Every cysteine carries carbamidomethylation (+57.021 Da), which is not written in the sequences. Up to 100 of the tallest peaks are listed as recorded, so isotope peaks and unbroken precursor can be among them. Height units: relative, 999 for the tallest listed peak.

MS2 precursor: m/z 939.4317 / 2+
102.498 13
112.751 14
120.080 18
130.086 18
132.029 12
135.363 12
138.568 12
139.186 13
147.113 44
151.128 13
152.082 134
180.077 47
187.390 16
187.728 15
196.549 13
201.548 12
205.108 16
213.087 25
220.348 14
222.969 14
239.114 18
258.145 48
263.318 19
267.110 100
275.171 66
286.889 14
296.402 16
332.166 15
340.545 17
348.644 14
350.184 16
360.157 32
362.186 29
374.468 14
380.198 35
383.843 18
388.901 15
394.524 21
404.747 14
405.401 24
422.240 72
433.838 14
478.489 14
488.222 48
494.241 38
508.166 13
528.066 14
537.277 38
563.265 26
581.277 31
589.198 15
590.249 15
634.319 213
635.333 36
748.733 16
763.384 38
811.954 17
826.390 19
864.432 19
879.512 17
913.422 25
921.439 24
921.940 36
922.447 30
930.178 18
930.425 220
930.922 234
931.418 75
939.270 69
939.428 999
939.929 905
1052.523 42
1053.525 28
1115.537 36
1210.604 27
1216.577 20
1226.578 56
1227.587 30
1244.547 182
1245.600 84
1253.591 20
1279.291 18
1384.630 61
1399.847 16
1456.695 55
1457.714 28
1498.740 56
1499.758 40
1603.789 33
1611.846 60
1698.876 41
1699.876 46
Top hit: (+42.01)-HSLNSSSASTTEPDFQK
Conf.: 99%
Mods: acetylation on the N-terminus | Calculated monoisotopic mass: 1876.8439 Da | Species: Homo sapiens | Neutral mass: 1876.849 Da | Residues the ladder does not order: S6-S9, T10-E12
Fragment ions: 147.113 y1+, 275.171 y2+, 422.240 y3+, 537.277 y4+, 634.319 y5+, 1384.630 y13+, 180.077 b1+, 267.110 b2+, 380.198 b3+, 494.241 b4+, 581.277 b5+, 913.422 b9+, 1244.547 b12+, 130.086 y1-NH3+, 258.145 y2-NH3+, 362.186 b3-H2O+, 563.265 b5-H2O+, 152.082 a1+, 239.114 a2+, 930.425 precursor-H2O++, 939.428 precursor++, 213.087 internal PD, 360.157 internal PDF, 120.080 imm. F, 930.922 precursor-H2O++ iso1, 931.418 precursor-H2O++ iso2, 939.929 precursor++ iso1

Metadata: Sample source (organism): Homo sapiens. The digestion used trypsin. These are HCD spectra.